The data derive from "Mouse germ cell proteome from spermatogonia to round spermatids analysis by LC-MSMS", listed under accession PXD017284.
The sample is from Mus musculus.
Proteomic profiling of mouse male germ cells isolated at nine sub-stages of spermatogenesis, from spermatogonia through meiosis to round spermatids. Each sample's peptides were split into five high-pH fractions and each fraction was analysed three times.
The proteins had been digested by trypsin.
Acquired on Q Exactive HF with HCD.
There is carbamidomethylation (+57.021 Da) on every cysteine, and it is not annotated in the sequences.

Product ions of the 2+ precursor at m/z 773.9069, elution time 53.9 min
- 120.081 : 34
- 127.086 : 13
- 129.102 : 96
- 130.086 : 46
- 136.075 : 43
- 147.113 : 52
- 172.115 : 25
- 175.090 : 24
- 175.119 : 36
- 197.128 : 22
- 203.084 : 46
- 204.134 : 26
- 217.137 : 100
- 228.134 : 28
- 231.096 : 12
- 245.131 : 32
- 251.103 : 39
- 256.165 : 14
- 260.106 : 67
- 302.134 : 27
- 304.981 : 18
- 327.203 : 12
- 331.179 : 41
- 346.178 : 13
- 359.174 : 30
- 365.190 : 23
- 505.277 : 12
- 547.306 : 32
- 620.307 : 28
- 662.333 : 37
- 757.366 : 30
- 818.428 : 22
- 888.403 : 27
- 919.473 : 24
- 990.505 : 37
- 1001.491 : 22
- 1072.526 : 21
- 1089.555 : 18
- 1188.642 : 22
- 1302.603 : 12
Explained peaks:
y1-H2O 129.102
b3 260.106
y1 147.113
y1-NH3 130.086
b2 203.084
a4 331.179
y10 990.505
y6 662.333
y5 547.306
b4 359.174
y2 204.134
a2 175.090
y9 919.473
y8 818.428
y12 1188.642
GVV internal 256.165
Shortlist: {"AMGVVVATGVN[Deamidated]TEIGK": "99%"}
Monoisotopic mass: 1545.8072 Da
Error: -5.2 ppm
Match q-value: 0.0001
Measured neutral mass: 1545.799 Da
Residues whose order the peaks leave open: A1-M2, G9-V10, T12-I14